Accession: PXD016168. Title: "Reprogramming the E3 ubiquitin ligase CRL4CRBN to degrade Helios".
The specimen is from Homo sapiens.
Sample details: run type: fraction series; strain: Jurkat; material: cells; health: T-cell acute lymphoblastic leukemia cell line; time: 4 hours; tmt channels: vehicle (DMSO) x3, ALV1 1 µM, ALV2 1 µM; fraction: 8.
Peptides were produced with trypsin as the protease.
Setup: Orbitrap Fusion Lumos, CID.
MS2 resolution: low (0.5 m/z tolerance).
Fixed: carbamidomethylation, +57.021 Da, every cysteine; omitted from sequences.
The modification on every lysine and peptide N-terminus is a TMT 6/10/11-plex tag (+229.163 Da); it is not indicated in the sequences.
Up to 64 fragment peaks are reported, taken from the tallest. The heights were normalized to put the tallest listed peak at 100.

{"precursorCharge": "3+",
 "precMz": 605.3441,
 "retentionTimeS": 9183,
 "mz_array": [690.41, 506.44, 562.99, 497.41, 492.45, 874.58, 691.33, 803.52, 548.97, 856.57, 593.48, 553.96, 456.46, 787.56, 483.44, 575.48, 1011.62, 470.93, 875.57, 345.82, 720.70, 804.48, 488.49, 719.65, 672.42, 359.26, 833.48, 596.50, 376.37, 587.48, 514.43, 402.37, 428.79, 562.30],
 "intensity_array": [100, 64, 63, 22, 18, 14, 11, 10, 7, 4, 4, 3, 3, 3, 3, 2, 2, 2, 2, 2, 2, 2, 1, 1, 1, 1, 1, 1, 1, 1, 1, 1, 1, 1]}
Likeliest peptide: LLFPSSHLPSFPSR - 99%
Calculated mass: 1813.0089 Da
Share of listed intensity explained: 89%
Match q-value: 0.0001
Protein: Phosphatidylinositol 4-phosphate 3-kinase C2 domain-containing subunit beta (PIK3C2B, O00750)
Precursor neutral mass: 1813.010 Da
Peaks accounted for:
y_6	690.41
b_7 2+ or y_4	506.44
b_8 2+	562.99
b_7-H2O 2+	497.41
b_6	874.58
y_6 M+1	691.33
y_7	803.52
y_10-H2O 2+	548.97
b_6-H2O	856.57
y_5	593.48
b_8-H2O 2+	553.96
b_2	456.46
b_5	787.56
a_3	575.48
b_7	1011.62
b_6 M+1	875.57
y_7 M+1	804.48